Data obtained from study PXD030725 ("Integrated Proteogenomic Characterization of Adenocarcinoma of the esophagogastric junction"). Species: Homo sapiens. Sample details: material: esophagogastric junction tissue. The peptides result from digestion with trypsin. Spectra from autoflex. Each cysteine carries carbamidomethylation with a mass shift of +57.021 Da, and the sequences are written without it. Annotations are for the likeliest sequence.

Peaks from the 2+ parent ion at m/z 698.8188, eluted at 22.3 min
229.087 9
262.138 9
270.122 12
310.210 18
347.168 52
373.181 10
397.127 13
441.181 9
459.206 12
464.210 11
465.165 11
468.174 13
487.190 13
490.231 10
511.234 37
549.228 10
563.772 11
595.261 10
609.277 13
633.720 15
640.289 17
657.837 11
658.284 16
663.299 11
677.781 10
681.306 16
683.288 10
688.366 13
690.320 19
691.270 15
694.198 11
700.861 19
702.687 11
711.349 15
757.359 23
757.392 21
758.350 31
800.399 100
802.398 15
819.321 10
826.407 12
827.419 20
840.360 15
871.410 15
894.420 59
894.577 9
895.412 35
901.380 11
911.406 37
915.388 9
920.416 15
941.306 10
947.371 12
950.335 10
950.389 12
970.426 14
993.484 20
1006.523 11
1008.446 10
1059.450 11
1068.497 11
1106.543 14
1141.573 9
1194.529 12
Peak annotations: {"y4": 658.284, "y5": 757.359, "y6": 894.420, "y7": 993.484, "b6": 640.289, "precursor-17^2+": 690.320}
Matches:
  GNTMVHVCWHR | 90%
Precursor mass error: -4.1 ppm
Explained intensity: 14%
Cleavages seen: 4 of 10
Protein match: FERM, ARHGEF and pleckstrin domain-containing protein 1 (FARP1, Q9Y4F1)
Protein positions: 908-918
Species: Homo sapiens
Order not shown by the fragments: G1-M4, C8-R11